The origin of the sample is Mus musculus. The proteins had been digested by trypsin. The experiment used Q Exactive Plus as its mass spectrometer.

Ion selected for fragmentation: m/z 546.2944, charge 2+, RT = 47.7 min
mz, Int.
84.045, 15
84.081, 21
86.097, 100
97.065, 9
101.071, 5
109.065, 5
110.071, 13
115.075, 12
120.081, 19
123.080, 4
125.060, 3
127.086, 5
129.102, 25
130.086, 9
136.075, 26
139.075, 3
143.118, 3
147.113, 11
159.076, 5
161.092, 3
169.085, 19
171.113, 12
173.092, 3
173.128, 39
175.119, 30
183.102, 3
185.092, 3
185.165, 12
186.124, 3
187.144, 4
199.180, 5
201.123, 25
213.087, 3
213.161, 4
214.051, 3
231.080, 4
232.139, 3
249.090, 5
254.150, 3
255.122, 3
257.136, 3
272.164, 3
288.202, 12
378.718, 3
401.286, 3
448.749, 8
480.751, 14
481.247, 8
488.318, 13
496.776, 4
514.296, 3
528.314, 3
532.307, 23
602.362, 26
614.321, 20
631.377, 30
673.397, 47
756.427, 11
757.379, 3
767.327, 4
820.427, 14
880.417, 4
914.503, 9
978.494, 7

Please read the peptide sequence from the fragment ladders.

With m/z 546.2944 and charge 2+, the precursor has a neutral mass of 1090.574 Da.

y series, reading in from the C-terminus, initial value water plus a proton (19.018):
y1 175.119: +156.101 = R
y2 288.202: +113.083 = L/I
y3 401.286: +113.084 = L/I
y4 488.318: +87.032 = S
y5 602.362: +114.044 = N
y6 673.397: +71.035 = A
y7 820.427: +147.030 = M(+15.99)
y9 978.494: +158.067 = possibly A + S, or G + T (order not shown)
From the final y ion to the whole peptide (MH+): 113.09 = L/I

Reading, N- to C-terminus: L[158.067 Da]M[Oxidation]ANSLLR (unresolved stretches are given as masses). I and L are not distinguished.

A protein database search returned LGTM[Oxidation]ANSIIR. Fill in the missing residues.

158.067: GT, 158.069 by calculation
The whole peptide comes to 1090.580 Da, against 1090.574 measured.

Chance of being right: 0.90
Fragment assignments: immonium L/I 86.10 | y6 673.40 | y1 175.12 | y5 602.36 | y7 820.43 | y9-H2O++ 480.75 | y4 488.32 | b2 171.11 | y2 288.20 | y9-CH4SO 914.50 | y9-NH3++ 481.25 | y9 978.49 | a2 143.12 | parent-CH4SO++ 514.30 | y3 401.29 | b3-H2O 254.15